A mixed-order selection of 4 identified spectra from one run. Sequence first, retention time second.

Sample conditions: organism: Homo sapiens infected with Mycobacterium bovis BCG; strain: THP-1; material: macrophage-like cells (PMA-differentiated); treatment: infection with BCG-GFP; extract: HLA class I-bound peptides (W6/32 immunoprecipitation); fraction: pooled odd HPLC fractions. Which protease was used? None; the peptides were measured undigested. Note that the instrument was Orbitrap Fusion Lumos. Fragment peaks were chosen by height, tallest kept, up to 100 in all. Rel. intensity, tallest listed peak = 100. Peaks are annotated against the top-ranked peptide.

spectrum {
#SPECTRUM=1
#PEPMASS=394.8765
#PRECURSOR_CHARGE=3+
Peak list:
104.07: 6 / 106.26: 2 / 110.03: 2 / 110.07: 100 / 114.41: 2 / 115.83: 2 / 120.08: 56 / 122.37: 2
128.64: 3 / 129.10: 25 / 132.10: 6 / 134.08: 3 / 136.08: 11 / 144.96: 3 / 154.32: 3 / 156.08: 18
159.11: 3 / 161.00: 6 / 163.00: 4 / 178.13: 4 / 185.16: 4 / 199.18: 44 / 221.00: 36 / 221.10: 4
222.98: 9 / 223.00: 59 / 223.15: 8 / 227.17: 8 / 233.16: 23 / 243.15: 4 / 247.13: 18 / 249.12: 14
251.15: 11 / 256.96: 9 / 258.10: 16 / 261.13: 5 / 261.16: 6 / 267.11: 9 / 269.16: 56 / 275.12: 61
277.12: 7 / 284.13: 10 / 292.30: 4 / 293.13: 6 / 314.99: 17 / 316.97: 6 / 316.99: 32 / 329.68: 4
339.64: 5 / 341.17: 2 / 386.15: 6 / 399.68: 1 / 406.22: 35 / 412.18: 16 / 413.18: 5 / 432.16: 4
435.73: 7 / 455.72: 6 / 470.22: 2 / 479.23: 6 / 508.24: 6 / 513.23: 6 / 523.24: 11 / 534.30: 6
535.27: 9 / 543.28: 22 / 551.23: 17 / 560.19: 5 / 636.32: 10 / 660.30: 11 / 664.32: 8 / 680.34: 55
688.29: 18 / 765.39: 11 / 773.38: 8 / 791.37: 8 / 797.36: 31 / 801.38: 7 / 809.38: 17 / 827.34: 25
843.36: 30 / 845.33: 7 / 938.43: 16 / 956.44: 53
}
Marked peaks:
132.10,y1
269.16,y2
406.22,y3
543.28,y4
680.34,y5
809.38,y6
956.44,y7
535.27,y8^2
227.17,b2
251.15,y2-H2O
791.37,y6-H2O
938.43,y7-H2O
199.18,a2
412.18,HHH internal
551.23,FEHH internal
110.07,Imm-H
120.08,Imm-F
Interpretation: LLFEHHHHL
Estimated confidence: 0.99
Retention time: 33.1 min

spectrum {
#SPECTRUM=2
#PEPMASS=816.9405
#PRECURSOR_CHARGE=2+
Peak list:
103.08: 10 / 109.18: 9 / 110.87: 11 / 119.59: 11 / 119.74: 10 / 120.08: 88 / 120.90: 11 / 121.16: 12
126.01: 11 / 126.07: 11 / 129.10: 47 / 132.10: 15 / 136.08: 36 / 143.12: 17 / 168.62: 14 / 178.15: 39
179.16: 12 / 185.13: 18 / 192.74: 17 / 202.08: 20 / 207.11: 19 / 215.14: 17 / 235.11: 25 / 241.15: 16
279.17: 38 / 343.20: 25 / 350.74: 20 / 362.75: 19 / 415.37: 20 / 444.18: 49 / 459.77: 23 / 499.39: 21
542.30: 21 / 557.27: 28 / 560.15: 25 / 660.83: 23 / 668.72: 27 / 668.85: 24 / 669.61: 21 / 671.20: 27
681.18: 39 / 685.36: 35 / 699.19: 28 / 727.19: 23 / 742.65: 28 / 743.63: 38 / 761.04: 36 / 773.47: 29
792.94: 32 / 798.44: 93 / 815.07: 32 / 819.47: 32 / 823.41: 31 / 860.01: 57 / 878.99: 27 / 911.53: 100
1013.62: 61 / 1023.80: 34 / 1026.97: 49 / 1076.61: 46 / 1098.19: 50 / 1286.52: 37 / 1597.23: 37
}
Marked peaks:
132.10,y1
279.17,y2
1076.61,y10
202.08,b2
444.18,b4
557.27,b5
685.36,b6
798.44,b7
911.53,b8
668.85,b13-H2O^2
120.08,Imm-F
Interpretation: NSNQIKILGNQGSFL
Estimated confidence: 0.99
Retention time: 71.5 min

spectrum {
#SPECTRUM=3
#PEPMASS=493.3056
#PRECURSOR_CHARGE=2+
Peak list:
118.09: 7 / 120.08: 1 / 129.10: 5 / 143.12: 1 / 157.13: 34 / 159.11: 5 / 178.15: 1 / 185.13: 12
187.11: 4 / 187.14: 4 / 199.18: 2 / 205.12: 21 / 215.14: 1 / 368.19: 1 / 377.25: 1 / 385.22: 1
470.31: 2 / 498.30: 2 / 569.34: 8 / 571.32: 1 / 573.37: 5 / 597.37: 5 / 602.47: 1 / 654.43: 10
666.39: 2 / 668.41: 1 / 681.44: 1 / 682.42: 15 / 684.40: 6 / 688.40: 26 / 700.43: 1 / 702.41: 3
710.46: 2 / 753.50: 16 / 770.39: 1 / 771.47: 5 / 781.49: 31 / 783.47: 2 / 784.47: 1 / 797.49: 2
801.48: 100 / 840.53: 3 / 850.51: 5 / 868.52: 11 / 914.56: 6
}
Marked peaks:
118.09,y1
205.12,y2
573.37,y5
688.40,y6
801.48,y7
914.56,y8
185.13,b2
569.34,b5
682.42,b6
781.49,b7
868.52,b8
187.11,y2-H2O
783.47,y7-H2O
850.51,b8-H2O
157.13,a2
753.50,a7
840.53,a8
385.22,LDR internal
498.30,LLDR internal
Interpretation: ALLDRIVSV
Estimated confidence: 0.99
Retention time: 73.3 min

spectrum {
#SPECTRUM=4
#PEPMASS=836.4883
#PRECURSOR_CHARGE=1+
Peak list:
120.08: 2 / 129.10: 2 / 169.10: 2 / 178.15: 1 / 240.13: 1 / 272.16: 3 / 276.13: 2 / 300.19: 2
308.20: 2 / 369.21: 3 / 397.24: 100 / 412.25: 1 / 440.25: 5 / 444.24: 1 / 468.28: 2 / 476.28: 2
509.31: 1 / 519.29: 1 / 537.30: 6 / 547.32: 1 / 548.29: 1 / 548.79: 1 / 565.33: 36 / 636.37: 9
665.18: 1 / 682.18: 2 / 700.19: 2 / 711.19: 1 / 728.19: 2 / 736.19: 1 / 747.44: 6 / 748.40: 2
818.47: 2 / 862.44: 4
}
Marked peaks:
300.19,y3
397.24,y4
468.28,y5
565.33,y6
636.37,y7
272.16,b3
369.21,b4
440.25,b5
537.30,b6
747.44,b8
519.29,b6-H2O
412.25,a5
509.31,a6
818.47,parent-H2O
169.10,AP internal
240.13,APA internal
308.20,PPL internal
476.28,PAPPL internal
Interpretation: SLAPAPPLA
Estimated confidence: 0.99
Retention time: 65.1 min